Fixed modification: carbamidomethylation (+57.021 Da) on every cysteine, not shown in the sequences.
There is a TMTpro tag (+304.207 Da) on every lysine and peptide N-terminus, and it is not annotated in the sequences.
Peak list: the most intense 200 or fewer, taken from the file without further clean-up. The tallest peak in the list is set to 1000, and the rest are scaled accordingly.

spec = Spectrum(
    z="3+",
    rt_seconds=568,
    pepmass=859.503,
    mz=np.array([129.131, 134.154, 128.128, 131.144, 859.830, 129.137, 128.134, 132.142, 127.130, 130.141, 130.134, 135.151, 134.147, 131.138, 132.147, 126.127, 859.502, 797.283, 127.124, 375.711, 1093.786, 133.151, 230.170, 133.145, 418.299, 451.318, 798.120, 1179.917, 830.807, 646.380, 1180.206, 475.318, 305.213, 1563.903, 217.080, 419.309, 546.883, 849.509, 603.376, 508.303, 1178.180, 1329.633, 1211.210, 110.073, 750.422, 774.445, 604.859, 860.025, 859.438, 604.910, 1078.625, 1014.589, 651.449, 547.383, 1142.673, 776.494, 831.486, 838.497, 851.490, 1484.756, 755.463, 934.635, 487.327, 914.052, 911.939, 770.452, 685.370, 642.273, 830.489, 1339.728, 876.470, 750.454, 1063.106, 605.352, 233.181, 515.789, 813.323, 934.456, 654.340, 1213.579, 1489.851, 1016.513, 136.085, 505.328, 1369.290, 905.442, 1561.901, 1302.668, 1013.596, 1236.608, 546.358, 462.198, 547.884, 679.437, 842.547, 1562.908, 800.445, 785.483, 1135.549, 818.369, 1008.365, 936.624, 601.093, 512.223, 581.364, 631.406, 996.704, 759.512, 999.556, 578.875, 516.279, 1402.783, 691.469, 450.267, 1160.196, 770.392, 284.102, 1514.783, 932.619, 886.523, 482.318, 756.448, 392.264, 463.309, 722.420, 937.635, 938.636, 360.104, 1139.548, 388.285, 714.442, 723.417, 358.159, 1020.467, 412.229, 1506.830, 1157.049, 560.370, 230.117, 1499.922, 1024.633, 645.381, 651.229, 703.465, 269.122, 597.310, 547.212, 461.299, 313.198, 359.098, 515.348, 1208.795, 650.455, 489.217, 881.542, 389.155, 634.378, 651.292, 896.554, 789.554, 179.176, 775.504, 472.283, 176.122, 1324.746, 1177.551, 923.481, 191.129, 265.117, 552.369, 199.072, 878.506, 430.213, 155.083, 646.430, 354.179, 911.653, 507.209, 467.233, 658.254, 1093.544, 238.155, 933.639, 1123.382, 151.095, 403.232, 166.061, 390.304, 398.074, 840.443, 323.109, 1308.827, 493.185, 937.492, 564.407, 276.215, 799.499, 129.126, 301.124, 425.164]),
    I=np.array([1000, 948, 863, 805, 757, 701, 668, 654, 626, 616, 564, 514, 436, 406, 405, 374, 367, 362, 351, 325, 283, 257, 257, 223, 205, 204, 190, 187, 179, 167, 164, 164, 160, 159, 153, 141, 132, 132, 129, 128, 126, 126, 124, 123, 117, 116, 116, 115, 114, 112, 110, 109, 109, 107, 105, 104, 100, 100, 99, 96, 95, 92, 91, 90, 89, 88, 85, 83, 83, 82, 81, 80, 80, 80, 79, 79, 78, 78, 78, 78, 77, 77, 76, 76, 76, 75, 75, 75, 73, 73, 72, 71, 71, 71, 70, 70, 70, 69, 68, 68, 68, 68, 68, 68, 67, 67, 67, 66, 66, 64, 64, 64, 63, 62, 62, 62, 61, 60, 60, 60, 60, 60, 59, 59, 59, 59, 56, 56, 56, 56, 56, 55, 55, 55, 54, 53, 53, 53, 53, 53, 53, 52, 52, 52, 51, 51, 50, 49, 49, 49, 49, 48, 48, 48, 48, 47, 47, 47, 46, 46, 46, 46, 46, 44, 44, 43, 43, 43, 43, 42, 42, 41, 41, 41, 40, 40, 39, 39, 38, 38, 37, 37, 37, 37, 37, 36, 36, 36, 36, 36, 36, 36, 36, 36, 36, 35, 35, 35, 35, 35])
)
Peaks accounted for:
451.318  y1
996.704  y3
750.454  y7²⁺
914.052  y10²⁺
418.299  b1
475.318  b2
603.376  b3
799.499  b5-CH4SO
1013.596  b7-CH4SO
390.304  a1
859.502  precursor³⁺
305.213  whole tag
126.127  reporter
127.124  reporter
127.130  reporter
128.128  reporter
128.134  reporter
129.126  reporter
129.131  reporter
129.137  reporter
130.134  reporter
130.141  reporter
131.138  reporter
131.144  reporter
132.142  reporter
132.147  reporter
133.145  reporter
133.151  reporter
134.147  reporter
134.154  reporter
135.151  reporter
859.830  precursor³⁺ M+1
ID: LGQM[Oxidation]IVDYENPLKK (confidence 90%)
Calculated monoisotopic mass: 2575.4865 Da | Intensity explained: 50% | Backbone bonds with an ion: 7 of 13 | Protein match: Nck-associated protein 1 (NCKAP1, Q9Y2A7) | Location: 178-191 | Protein's organism: Homo sapiens | Observed mass: 2575.487 Da

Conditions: The sample was taken from Homo sapiens. Conditions of this sample: run type: fraction series; material: spinal cord tissue; extract: high-pH reversed-phase peptide fraction; fraction: 25. The digest was prepared with trypsin. These are HCD spectra acquired on Orbitrap Astral.